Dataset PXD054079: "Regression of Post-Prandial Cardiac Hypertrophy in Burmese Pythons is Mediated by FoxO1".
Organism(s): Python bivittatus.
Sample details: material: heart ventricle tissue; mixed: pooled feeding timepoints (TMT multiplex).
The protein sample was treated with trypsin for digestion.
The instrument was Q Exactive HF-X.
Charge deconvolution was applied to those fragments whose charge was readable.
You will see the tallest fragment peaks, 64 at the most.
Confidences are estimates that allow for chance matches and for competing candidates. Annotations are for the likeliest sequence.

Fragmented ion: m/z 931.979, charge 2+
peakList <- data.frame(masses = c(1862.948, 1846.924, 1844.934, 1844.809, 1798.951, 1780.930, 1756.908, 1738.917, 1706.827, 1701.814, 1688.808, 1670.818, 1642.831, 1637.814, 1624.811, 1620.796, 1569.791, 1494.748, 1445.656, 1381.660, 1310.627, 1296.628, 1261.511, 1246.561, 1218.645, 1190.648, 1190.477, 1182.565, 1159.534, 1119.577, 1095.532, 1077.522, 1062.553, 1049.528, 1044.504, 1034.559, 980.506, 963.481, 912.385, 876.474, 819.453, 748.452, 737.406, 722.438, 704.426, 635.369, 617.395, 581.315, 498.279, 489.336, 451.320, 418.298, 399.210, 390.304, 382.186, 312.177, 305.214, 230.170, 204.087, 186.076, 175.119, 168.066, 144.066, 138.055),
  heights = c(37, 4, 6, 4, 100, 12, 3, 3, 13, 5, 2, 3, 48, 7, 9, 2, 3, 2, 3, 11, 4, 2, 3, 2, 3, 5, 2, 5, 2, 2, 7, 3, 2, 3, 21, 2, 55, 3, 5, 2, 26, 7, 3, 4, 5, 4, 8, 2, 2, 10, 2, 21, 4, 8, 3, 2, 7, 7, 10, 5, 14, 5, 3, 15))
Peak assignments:
ion	m/z
y1	175.119
y2	312.177
y3	399.210
y4	498.279
y9	1044.504
y10	1159.534
y11	1246.561
y13	1445.656
b1	418.298
b2	489.336
b3	617.395
b4	704.426
b5	819.453
b6	876.474
b7	1062.553
b8	1119.577
b9	1218.645
y3-17	382.186
y5-64	581.315
y7-64	737.406
y9-64	980.506
y10-64	1095.532
y11-64	1182.565
y12-64	1310.627
y13-64	1381.660
b13-18	1670.818
a1	390.304
a7	1034.559
a9	1190.648
p	1862.948
whole tag	305.214
Shortlist: {"(tmtpro)-LAQSN(deam)GWGVM(ox)VSHR": "99%"}
PTMs: a TMTpro tag on the N-terminus, deamidation on N5 and oxidation on M10; Chemical formula: C74[13C]7H128N22[15N]2O24S; Monoisotopic mass: 1861.9430 Da; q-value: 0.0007; Order not fixed by the main ion series: none